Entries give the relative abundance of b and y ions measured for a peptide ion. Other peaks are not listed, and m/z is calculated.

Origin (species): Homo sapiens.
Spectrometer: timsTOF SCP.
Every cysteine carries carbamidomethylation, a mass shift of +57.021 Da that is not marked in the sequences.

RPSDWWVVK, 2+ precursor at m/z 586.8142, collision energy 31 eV
> 642.30 100 "b5"
> 531.33 78 "y4"
> 254.16 74 "b2"
> 717.41 49 "y5"
> 927.45 46 "b7"
> 828.38 42 "b6"
> 456.22 32 "b4"

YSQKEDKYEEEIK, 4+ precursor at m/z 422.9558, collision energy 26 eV
> 647.32 100 "y5"
> 324.17 90 "y5(2+)"
> 389.24 84 "y3"
> 260.20 81 "y2"
> 591.78 79 "y9(2+)"
> 518.28 65 "y4"
> 655.83 55 "y10(2+)"
> 810.39 53 "y6"
> 469.75 39 "y7(2+)"
> 376.17 37 "b6(2+)"
> 440.21 35 "b7(2+)"
> 636.30 32 "b5"
> 251.10 29 "b2"
> 719.86 29 "y11(2+)"
> 379.16 27 "b3"
> 879.42 24 "b7"
> 751.33 23 "b6"
> 1053.51 19 "y8"
> 1182.55 18 "y9"
> 938.48 16 "y7"
> 527.26 11 "y8(2+)"

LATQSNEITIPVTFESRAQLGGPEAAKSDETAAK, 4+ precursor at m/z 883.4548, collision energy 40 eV
> 414.23 100 "b4"
> 666.33 78 "y14(2+)"
> 920.47 75 "y9"
> 519.28 74 "y5"
> 822.42 73 "y17(2+)"
> 615.31 68 "b6"
> 744.35 68 "b7"
> 609.30 62 "y12(2+)"
> 501.27 56 "b5"
> 286.18 54 "b3"
> 496.26 44 "y10(2+)"
> 634.30 44 "y6"
> 289.19 43 "y3"
> 390.23 42 "y4"
> 958.48 42 "b9"
> 1230.62 36 "y24(2+)"
> 1008.50 26 "y20(2+)"
> 857.44 9 "b8"
> 1132.56 7 "y22(2+)"

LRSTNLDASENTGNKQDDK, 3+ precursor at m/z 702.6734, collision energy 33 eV
> 400.72 100 "b7(2+)"
> 262.14 75 "y2"
> 479.75 75 "b9(2+)"
> 1019.48 67 "y9"
> 747.36 51 "y6"
> 601.29 46 "b11(2+)"
> 800.43 44 "b7"
> 980.45 43 "b18(2+)"
> 922.94 42 "b17(2+)"
> 871.46 37 "b8"
> 905.43 36 "y8"
> 685.40 31 "b6"
> 804.38 17 "y7"

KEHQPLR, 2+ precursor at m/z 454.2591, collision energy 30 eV
> 523.26 100 "b4"
> 620.32 71 "b5"
> 513.31 69 "y4"
> 395.20 46 "b3"
> 385.26 43 "y3"
> 650.37 43 "y5"

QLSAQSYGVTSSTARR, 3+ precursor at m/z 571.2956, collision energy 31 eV
> 549.29 100 "y10(2+)"
> 735.87 88 "y14(2+)"
> 656.83 85 "y12(2+)"
> 592.80 78 "y11(2+)"
> 439.25 62 "y8(2+)"
> 692.35 59 "y13(2+)"
> 769.38 58 "b15(2+)"
> 329.18 51 "b3"
> 467.76 45 "y9(2+)"
> 778.42 45 "y7"
> 389.71 43 "y7(2+)"
> 677.37 39 "y6"
> 402.26 35 "y3"
> 400.22 31 "b4"
> 934.51 28 "y9"
> 242.15 26 "b2"
> 590.34 25 "y5"
> 792.41 15 "y15(2+)"

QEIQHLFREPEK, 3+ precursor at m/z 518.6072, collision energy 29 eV
> 528.29 100 "y8(2+)"
> 591.31 57 "b9(2+)"
> 713.38 55 "y11(2+)"
> 459.76 50 "y7(2+)"
> 592.31 50 "y9(2+)"
> 639.83 44 "b10(2+)"
> 502.25 43 "y4"
> 648.86 43 "y10(2+)"
> 373.21 39 "y3"
> 658.35 37 "y5"
> 704.35 32 "b11(2+)"
> 805.42 30 "y6"
> 318.66 21 "b5(2+)"
> 636.31 21 "b5"
> 1055.56 12 "y8"
> 918.50 5 "y7"

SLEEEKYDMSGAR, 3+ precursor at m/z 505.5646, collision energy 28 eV
> 799.34 100 "y7"
> 390.21 76 "y4"
> 657.79 66 "y11(2+)"
> 636.28 56 "y6"
> 464.22 41 "y8(2+)"
> 528.74 34 "y9(2+)"
> 303.18 31 "y3"
> 521.25 24 "y5"
> 593.26 23 "y10(2+)"
> 330.17 19 "b3"
> 246.16 15 "y2"
> 459.21 14 "b4"
> 714.33 13 "y12(2+)"
> 1185.52 12 "y10"
> 879.41 12 "b7"
> 927.44 11 "y8"
> 1056.48 10 "y9"
> 201.12 10 "b2"
> 716.35 10 "b6"
> 588.25 9 "b5"
> 994.44 9 "b8"
> 635.27 1 "b11(2+)"

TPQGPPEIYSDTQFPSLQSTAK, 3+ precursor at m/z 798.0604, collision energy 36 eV
> 831.46 100 "y8"
> 604.32 47 "y11(2+)"
> 416.23 47 "y8(2+)"
> 319.20 46 "y3"
> 534.29 46 "y5"
> 553.80 45 "y10(2+)"
> 384.19 42 "b4"
> 481.24 32 "b5"
> 734.40 30 "y7"
> 406.23 29 "y4"
> 1070.52 29 "b10"
> 489.77 28 "y9(2+)"
> 1207.63 26 "y11"
> 707.34 25 "b7"
> 1185.54 25 "b11"
> 983.48 23 "b9"
> 820.42 23 "b8"
> 1322.66 23 "y12"
> 1106.58 19 "y10"
> 647.37 18 "y6"
> 978.53 17 "y9"
> 956.47 9 "y17(2+)"

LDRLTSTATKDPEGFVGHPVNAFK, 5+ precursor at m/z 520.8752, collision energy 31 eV
> 699.86 100 "y13(2+)"
> 686.38 81 "b6"
> 578.33 74 "y5"
> 599.35 67 "b5"
> 586.81 66 "y11(2+)"
> 743.38 66 "b14(2+)"
> 365.22 64 "y3"
> 869.46 62 "y8"
> 385.22 56 "b3"
> 675.38 49 "y6"
> 968.53 47 "y9"
> 479.26 43 "y4"
> 787.43 41 "b7"

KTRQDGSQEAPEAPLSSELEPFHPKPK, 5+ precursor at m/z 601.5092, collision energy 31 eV
> 515.75 100 "b9(2+)"
> 698.37 71 "y12(2+)"
> 551.27 69 "b10(2+)"
> 425.75 62 "y7(2+)"
> 699.83 57 "b13(2+)"
> 753.44 56 "y6"
> 654.85 41 "y11(2+)"
> 803.44 41 "y14(2+)"
> 514.31 35 "b4"
> 850.49 29 "y7"
> 664.32 27 "b12(2+)"
> 599.79 24 "b11(2+)"
> 469.31 21 "y4"
> 606.37 19 "y5"
> 901.45 4 "b8"

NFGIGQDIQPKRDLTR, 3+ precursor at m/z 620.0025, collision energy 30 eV
> 713.89 100 "y12(2+)"
> 798.94 75 "y14(2+)"
> 563.84 44 "y9(2+)"
> 770.43 41 "y13(2+)"
> 677.86 40 "b12(2+)"
> 262.12 39 "b2"
> 319.14 39 "b3"
> 389.25 37 "y3"
> 685.38 29 "y11(2+)"
> 443.27 28 "y7(2+)"
> 621.35 24 "y10(2+)"
> 432.22 3 "b4"

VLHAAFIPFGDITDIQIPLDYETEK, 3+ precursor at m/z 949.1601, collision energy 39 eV
> 994.47 100 "y8"
> 749.39 87 "b14(2+)"
> 691.88 86 "b13(2+)"
> 752.45 81 "b7"
> 897.42 71 "y7"
> 805.93 68 "b15(2+)"
> 421.26 64 "b4"
> 669.31 60 "y5"
> 497.74 58 "y8(2+)"
> 554.28 57 "y9(2+)"
> 425.25 53 "b8(2+)"
> 639.36 53 "b6"
> 782.89 51 "y13(2+)"
> 641.35 47 "b12(2+)"
> 492.29 46 "b5"
> 869.96 43 "b16(2+)"
> 926.50 40 "b17(2+)"
> 1107.56 31 "y9"
> 1235.62 28 "y10"
> 1170.62 21 "b21(2+)"